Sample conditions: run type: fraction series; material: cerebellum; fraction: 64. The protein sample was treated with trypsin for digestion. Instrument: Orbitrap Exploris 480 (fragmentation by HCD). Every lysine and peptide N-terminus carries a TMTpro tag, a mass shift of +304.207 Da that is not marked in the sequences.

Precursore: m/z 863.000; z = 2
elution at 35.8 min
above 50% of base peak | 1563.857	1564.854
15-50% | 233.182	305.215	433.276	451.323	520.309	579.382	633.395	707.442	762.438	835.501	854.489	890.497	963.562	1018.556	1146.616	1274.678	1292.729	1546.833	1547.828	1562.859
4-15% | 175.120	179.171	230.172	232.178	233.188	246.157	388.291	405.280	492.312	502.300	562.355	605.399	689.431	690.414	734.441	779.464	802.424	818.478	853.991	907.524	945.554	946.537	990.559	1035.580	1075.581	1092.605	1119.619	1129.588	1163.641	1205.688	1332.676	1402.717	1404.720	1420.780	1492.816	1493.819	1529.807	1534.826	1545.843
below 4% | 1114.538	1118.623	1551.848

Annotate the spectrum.
451.323: y1 +K, 579.382: y2 +Q, 707.442: y3 +Q, 835.501: y4 +Q, 963.562: y5 +Q, 1092.605: y6 +E, 1205.688: y7 +L, 1292.729: y8 +S, 433.276: b1 +Q, 520.309: b2 +S, 633.395: b3 +L, 762.438: b4 +E, 890.497: b5 +Q, 1018.556: b6 +Q, 1146.616: b7 +Q, 1274.678: b8 +Q, 562.355: y2-NH3, 689.431: y3-H2O, 690.414: y3-NH3, 818.478: y4-NH3, 946.537: y5-NH3, 1075.581: y6-NH3, 502.300: b2-H2O, 1129.588: b7-NH3, 405.280: a1, 492.312: a2, 605.399: a3, 734.441: a4, 990.559: a6, 1118.623: a7, 853.991: precursor-H2O++, 854.489: precursor-NH3++, 305.215: tag ion, 1119.619: a7 M+1

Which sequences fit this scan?
QSLEQQQQK - very high

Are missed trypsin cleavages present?
None.

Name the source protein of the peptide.
WD repeat-containing protein 46 (Wdr46, Q9Z0H1), residues 582 to 590.

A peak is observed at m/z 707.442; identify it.
Identity of m/z 707.442: y3 - the last 3 residues (QQK), charge 1+.

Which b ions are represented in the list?
b1, b2, b3, b4, b5, b6, b7 and b8.